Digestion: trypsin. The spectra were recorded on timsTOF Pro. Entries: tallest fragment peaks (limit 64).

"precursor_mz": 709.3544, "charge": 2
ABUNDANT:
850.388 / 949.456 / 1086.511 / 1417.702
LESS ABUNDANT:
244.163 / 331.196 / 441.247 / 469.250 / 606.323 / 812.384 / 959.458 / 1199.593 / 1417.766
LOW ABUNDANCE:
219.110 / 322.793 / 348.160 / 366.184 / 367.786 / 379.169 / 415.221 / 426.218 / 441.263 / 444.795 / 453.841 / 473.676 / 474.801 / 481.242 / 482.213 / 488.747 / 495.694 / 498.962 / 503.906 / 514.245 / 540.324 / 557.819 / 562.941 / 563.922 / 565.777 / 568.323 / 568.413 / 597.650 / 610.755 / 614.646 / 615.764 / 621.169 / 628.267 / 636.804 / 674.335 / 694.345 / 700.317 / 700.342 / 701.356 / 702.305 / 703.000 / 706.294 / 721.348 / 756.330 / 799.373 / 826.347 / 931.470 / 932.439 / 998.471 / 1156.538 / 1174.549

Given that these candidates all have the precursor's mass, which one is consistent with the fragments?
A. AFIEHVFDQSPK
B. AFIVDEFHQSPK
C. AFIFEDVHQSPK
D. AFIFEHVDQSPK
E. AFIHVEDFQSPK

Candidate E, AFIHVEDFQSPK. Counting the matched b and y ions gives 8 for A, 7 for B, 7 for C, 7 for D and 14 for E.

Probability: 99%
Peaks accounted for: 219.110 [b2]; 244.163 [y2]; 331.196 [y3]; 441.247 [y4-H2O]; 469.250 [b4]; 540.324 [a5]; 568.323 [b5]; 606.323 [y5]; 700.342 [prec-H2O++]; 721.348 [y6]; 812.384 [b7]; 850.388 [y7]; 932.439 [y8-NH3]; 949.456 [y8]; 959.458 [b8]; 1086.511 [y9]; 1156.538 [b10-H2O]; 1174.549 [b10]; 1199.593 [y10]; 1417.702 [prec]